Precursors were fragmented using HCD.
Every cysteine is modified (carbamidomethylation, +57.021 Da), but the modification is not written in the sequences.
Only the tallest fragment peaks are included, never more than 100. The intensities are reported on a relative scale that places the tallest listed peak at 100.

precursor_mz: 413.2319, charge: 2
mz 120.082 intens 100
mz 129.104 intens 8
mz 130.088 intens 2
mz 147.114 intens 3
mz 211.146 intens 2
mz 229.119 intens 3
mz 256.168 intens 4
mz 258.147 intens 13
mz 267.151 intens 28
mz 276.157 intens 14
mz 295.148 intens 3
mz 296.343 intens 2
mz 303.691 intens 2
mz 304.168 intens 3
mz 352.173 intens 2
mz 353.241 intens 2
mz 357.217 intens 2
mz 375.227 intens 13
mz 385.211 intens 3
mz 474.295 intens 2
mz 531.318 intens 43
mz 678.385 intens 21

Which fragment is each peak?
  147.114 y1 +K
  276.157 y2 +E
  375.227 y3 +V
  474.295 y4 +V
  531.318 y5 +G
  678.385 y6 +F
  295.148 b2 +FF
  129.104 y1-H2O
  130.088 y1-NH3
  258.147 y2-H2O
  357.217 y3-H2O
  267.151 a2
  229.119 internal VE
  256.168 internal GVV
  304.168 internal FGV
  385.211 internal GVVE
  120.082 imm(F)

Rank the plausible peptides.
FFGVVEK, probability 0.99

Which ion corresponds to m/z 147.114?
m/z 147.114 = y1; the last residue (K), charge 1+.

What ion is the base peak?
The peak at m/z 120.082 is assigned to imm(F), which represents the immonium ion of phenylalanine.

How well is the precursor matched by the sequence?
The error is +7.3 ppm, given a calculated m/z of 413.2289.

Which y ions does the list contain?
y1, y2, y3, y4, y5 and y6.